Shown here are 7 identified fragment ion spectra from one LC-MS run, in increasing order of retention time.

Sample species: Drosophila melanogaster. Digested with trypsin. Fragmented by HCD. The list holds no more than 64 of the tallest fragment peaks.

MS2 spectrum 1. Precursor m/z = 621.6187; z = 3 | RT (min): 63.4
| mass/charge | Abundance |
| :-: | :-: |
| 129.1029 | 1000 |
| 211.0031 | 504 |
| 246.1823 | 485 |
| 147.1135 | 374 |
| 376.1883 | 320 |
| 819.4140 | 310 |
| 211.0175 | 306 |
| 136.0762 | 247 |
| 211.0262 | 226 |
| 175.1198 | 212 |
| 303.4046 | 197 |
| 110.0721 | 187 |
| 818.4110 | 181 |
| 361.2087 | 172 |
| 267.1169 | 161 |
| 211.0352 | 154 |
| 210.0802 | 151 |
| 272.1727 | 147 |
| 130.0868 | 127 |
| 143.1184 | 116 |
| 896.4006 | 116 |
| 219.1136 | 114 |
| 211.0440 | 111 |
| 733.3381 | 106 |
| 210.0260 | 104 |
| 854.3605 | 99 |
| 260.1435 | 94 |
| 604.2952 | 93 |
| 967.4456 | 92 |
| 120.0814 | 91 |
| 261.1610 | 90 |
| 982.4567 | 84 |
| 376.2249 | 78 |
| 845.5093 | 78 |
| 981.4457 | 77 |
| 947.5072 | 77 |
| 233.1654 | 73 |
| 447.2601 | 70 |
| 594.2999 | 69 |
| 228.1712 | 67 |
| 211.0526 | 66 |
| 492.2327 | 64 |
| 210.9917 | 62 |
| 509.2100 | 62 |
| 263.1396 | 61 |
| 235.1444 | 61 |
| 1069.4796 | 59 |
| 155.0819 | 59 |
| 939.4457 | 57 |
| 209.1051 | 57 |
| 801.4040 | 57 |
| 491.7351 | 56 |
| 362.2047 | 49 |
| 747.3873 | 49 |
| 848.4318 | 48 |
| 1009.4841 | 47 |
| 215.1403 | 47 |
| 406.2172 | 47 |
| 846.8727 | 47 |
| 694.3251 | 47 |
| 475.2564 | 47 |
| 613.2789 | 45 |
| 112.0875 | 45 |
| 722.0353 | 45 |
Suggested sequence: GLHRDDC[Carbamidomethyl]LYENEDVK
Probability: 0.99
Fragment ions: 129.1029 y1-H2O, 246.1823 y2, 147.1135 y1, 136.0762 imm. Y, 110.0721 imm. H, 361.2087 y3, 130.0868 y1-NH3, 143.1184 a2, 896.4006 y7, 733.3381 y6, 854.3605 b7, 604.2952 y5, 967.4456 b8, 228.1712 y2-H2O, 939.4457 a8, 1009.4841 y8, 846.8727 y13^2, 694.3251 b6, 112.0875 imm. R-NH3

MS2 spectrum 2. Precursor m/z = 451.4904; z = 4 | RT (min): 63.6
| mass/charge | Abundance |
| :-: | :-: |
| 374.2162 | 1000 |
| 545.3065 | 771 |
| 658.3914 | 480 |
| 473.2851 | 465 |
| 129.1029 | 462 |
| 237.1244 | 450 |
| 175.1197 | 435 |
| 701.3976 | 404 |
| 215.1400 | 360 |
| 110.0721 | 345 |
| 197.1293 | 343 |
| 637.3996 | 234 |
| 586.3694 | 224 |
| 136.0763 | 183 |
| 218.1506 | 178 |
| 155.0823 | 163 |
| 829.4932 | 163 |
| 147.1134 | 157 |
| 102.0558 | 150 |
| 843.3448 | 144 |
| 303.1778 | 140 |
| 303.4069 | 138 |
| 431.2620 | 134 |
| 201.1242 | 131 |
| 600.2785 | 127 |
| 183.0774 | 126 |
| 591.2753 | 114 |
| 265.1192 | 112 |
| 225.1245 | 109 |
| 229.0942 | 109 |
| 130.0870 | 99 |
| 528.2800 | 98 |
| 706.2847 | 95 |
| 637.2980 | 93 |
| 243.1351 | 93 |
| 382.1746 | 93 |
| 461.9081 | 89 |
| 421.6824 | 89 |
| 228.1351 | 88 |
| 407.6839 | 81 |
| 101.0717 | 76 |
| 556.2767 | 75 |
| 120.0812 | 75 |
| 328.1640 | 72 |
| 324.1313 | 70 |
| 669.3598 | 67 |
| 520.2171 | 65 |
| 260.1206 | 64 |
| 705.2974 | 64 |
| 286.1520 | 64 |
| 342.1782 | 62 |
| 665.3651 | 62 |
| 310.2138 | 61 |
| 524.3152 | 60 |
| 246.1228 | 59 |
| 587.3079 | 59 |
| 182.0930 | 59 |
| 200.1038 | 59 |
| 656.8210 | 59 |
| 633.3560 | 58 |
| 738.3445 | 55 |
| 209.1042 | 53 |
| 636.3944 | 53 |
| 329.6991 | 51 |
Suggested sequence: QAEAHADHIKDIVAQR via the M+1 peak
Probability: 0.99
Fragment ions: 374.2162 y3, 473.2851 y4, 175.1197 y1, 701.3976 y6, 110.0721 imm. H, 586.3694 y5, 829.4932 y7, 102.0558 imm. E, 843.3448 b8-NH3, 303.1778 y2, 600.2785 b11-NH3^2, 183.0774 b2-NH3, 706.2847 b7-NH3, 382.1746 b4-H2O, 421.6824 b8-H2O^2, 101.0717 a1, 324.1313 int HAD, 520.2171 b5-NH3, 260.1206 b5-H2O^2, 705.2974 b7-H2O, 286.1520 y2-NH3, 182.0930 b2-H2O, 200.1038 b2, 656.8210 b12-NH3^2, 633.3560 y11^2, 209.1042 int AH

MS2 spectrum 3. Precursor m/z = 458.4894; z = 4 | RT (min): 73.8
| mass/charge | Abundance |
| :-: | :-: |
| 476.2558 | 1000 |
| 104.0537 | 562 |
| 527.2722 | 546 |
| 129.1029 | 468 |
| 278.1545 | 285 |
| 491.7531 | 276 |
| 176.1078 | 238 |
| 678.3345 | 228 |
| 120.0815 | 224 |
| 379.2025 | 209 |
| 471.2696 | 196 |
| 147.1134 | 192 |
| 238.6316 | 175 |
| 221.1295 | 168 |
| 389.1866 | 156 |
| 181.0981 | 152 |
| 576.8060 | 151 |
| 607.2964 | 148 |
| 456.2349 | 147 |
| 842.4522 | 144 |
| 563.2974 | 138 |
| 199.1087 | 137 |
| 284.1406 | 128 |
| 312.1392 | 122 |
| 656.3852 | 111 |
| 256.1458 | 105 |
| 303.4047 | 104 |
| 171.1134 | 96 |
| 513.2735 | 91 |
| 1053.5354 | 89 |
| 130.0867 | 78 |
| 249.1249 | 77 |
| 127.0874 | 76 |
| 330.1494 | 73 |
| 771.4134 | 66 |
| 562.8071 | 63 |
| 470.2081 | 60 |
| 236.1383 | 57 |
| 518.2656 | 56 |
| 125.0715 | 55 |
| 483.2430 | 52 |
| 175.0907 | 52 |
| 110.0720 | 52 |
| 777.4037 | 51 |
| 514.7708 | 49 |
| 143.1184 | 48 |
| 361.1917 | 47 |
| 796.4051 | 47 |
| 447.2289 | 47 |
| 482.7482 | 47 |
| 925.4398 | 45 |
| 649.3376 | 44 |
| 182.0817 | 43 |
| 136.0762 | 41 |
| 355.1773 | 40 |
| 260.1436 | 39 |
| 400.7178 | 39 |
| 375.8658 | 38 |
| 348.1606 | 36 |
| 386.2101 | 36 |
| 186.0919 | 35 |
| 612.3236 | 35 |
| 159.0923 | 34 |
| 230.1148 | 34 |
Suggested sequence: KTDVTHTQAAVAMPTMK via the M+1 peak
Probability: 0.99
Fragment ions: 476.2558 y4, 104.0537 imm. M, 527.2722 b10^2, 129.1029 y1-H2O, 278.1545 y2, 491.7531 b9^2, 678.3345 y6, 379.2025 y3, 147.1134 y1, 238.6316 y4^2, 181.0981 y3-H2O^2, 576.8060 b11^2, 607.2964 y5, 456.2349 b8^2, 199.1087 int PT, 312.1392 int MPT-H2O, 171.1134 int AV, 1053.5354 b10, 130.0867 y1-NH3, 330.1494 int MPT, 518.2656 b15^3, 483.2430 b9-NH3^2, 110.0720 imm. H, 777.4037 y7, 143.1184 int AV-CO, 361.1917 y3-H2O, 447.2289 b8-H2O^2, 482.7482 b9-H2O^2, 260.1436 y2-H2O, 612.3236 b12^2, 230.1148 int TQ

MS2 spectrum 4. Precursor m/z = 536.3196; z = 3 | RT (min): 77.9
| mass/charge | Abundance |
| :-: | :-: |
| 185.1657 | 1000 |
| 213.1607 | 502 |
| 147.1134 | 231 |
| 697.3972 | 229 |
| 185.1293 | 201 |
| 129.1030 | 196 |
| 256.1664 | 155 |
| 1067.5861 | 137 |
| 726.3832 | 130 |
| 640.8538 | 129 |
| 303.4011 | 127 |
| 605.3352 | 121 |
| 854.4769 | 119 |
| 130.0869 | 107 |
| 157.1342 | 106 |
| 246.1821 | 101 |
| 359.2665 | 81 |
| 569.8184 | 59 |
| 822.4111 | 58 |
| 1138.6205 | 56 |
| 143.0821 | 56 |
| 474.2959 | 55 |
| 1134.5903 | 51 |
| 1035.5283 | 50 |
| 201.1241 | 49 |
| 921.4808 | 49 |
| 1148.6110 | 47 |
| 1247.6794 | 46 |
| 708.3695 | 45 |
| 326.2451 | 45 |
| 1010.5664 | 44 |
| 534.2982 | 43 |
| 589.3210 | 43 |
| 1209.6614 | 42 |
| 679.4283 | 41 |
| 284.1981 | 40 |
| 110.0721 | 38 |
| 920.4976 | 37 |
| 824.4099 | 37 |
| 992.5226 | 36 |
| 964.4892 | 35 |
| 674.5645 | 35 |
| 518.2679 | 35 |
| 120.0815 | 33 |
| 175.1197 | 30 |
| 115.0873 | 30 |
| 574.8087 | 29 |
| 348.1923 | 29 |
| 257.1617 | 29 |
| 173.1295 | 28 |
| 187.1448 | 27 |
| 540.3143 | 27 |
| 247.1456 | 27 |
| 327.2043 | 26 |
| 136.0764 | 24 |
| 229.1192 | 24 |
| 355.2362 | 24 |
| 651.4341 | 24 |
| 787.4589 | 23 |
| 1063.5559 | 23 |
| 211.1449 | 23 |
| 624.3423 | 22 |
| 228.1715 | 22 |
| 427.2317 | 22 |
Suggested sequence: IVLAAAGGVKHDDLVK via the M+1 peak
Probability: 0.99
Fragment ions: 185.1657 a2, 213.1607 b2, 147.1134 y1, 697.3972 y14^2, 185.1293 int LA, 129.1030 y1-H2O, 256.1664 int LAA, 1067.5861 y10, 726.3832 y6, 640.8538 y13^2, 605.3352 y12^2, 854.4769 y7, 130.0869 y1-NH3, 157.1342 int LA-CO, 246.1821 y2, 359.2665 y3, 569.8184 y11^2, 1138.6205 y11, 143.0821 int AA, 474.2959 y4, 201.1241 int DL-CO, 1247.6794 b13, 708.3695 y6-H2O, 326.2451 b3, 1010.5664 y9, 534.2982 y10^2, 589.3210 y5, 1209.6614 y12, 284.1981 int VLA, 110.0721 imm. H, 115.0873 int AA-CO, 327.2043 int LAAA, 229.1192 int DL, 355.2362 int VLAA, 624.3423 b13^2, 228.1715 y2-H2O

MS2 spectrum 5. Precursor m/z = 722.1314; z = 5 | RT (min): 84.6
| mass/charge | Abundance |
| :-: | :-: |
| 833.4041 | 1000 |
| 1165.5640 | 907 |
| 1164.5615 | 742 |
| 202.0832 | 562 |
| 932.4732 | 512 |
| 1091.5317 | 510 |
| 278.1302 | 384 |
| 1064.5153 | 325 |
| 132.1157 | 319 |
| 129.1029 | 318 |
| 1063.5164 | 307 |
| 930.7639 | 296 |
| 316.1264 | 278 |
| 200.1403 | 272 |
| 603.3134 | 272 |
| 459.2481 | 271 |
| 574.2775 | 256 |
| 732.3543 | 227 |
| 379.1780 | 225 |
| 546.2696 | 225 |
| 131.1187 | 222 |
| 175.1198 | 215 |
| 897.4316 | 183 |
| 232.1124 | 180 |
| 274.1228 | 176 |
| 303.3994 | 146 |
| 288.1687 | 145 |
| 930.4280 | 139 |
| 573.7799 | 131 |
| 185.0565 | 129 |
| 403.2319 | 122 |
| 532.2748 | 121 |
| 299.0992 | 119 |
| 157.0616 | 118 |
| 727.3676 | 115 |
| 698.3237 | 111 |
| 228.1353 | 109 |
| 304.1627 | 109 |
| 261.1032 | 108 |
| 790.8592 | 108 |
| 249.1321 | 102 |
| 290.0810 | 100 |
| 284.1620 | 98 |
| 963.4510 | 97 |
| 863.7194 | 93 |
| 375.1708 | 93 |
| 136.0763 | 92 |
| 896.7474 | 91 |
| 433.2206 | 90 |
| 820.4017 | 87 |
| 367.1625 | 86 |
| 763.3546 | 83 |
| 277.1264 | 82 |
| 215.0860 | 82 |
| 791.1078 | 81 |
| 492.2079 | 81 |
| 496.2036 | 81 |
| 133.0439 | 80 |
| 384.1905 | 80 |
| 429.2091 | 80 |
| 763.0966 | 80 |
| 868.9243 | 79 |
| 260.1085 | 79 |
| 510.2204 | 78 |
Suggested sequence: SNNLEC[Carbamidomethyl]VTVC[Carbamidomethyl]HMHTEGPGEYAKPEYKDHFR via the M+1 peak
Probability: 0.99
Fragment ions: 202.0832 b2, 1091.5317 y8, 930.7639 y23^3 13C, 316.1264 b3, 459.2481 y3, 574.2775 y4, 546.2696 y8^2, 175.1198 y1, 897.4316 y15^2, 930.4280 y23^3, 185.0565 b2-NH3, 299.0992 b3-NH3, 727.3676 y11^2, 963.4510 y24^3, 863.7194 y21^3, 136.0763 imm. Y, 896.7474 y22^3, 433.2206 y6^2, 820.4017 y13^2, 133.0439 imm. C(cam), 429.2091 b4, 868.9243 y14^2

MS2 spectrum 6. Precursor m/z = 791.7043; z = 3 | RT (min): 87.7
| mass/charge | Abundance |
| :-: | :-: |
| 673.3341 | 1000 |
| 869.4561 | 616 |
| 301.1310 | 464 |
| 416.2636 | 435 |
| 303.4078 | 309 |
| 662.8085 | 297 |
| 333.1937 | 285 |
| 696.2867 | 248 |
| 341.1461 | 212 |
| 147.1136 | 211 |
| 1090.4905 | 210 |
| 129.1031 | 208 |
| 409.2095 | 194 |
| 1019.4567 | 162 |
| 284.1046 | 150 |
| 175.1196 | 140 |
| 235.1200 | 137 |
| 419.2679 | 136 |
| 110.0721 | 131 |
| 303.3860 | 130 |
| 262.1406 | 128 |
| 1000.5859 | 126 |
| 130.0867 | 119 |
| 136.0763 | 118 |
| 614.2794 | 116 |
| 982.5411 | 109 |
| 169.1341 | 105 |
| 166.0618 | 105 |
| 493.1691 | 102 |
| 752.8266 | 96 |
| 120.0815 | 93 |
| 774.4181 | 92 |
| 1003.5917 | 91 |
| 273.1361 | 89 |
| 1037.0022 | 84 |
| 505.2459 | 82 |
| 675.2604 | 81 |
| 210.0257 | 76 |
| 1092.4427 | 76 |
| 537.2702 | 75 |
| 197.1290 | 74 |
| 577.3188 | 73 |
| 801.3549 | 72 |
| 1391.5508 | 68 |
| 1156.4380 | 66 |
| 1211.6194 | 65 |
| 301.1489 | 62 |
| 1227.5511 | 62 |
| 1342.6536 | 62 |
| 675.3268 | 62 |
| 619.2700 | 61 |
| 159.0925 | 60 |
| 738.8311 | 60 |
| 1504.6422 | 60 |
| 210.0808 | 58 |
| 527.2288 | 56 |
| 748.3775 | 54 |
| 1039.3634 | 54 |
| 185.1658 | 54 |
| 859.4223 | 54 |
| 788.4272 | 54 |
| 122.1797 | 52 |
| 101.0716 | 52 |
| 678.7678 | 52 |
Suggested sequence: YHGGHGPHSTMNDLPVPAGDWK
Probability: 0.90
Fragment ions: 673.3341 y6, 869.4561 y8, 301.1310 b2, 333.1937 y2, 696.2867 b13^2, 341.1461 int PAGD, 147.1136 y1, 129.1031 y1-H2O, 235.1200 int PH, 110.0721 imm. H, 130.0867 y1-NH3, 136.0763 imm. Y, 982.5411 y9, 169.1341 int PV-CO, 752.8266 b14^2, 273.1361 a2, 505.2459 y4, 537.2702 int PVPAGD, 197.1290 int PV, 801.3549 b15^2, 1391.5508 b13, 1211.6194 y11, 1342.6536 y12, 159.0925 imm. W, 1504.6422 b14, 527.2288 int PAGDW

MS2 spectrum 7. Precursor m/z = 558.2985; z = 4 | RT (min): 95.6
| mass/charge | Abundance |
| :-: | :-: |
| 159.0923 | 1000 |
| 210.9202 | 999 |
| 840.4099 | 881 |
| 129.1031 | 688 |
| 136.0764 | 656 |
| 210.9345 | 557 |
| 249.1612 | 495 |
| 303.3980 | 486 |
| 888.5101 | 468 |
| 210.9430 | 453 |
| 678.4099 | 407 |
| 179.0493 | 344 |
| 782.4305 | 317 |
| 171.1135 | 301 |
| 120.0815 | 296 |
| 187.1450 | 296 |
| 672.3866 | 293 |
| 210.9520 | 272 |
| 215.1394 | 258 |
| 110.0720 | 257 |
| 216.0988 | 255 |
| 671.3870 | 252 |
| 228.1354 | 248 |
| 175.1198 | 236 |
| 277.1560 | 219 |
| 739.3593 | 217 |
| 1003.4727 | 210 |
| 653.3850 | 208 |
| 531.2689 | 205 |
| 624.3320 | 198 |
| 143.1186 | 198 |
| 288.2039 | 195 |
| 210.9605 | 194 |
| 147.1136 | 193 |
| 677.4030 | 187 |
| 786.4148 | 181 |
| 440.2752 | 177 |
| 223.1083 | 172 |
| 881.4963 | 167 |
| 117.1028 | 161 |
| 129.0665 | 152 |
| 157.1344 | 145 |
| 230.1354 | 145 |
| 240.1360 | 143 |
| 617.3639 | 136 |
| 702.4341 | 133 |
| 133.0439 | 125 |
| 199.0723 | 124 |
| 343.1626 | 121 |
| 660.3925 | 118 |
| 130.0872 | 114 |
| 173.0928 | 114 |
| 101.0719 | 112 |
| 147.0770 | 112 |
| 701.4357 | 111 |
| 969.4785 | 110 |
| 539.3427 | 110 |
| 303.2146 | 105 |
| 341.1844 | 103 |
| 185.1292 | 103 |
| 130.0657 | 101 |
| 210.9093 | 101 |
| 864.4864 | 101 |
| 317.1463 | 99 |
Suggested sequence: TNTILEKEYANAVENVHKR via the M+1 peak
Probability: 0.95
Fragment ions: 136.0764 imm. Y, 782.4305 y6, 110.0720 imm. H, 216.0988 b2, 175.1198 y1, 653.3850 y5, 440.2752 y3, 881.4963 y7, 199.0723 b2-NH3, 539.3427 y4, 303.2146 y2, 317.1463 b3